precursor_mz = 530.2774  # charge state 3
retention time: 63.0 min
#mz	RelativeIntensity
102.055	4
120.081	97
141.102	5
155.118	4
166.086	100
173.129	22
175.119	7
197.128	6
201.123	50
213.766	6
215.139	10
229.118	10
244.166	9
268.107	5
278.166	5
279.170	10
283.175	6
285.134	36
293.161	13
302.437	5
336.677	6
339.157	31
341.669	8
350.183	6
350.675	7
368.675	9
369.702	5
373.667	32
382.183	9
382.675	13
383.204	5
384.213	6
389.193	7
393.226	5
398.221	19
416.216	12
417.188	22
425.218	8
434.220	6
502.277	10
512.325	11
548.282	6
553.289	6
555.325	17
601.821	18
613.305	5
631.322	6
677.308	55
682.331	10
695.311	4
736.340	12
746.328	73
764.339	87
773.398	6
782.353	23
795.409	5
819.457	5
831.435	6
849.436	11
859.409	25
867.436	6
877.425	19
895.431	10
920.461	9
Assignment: DIASPK(cam)FSMPSPVR [likely]
Measured neutral mass: 1587.810 Da
Marked peaks:
120.08,imm(F)
201.12,a2+
601.82,y10++
555.33,y5+
229.12,b2+
920.46,y8+
175.12,y1+
553.29,y9++
773.40,y7+
278.17,y5++

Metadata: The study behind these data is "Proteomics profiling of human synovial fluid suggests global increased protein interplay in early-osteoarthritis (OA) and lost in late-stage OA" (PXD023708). Species of origin: Homo sapiens. Sample conditions: material: synovial fluid; clinical group: knee osteoarthritis. Protease: trypsin. MS/MS on Q Exactive HF-X, fragmentation by HCD.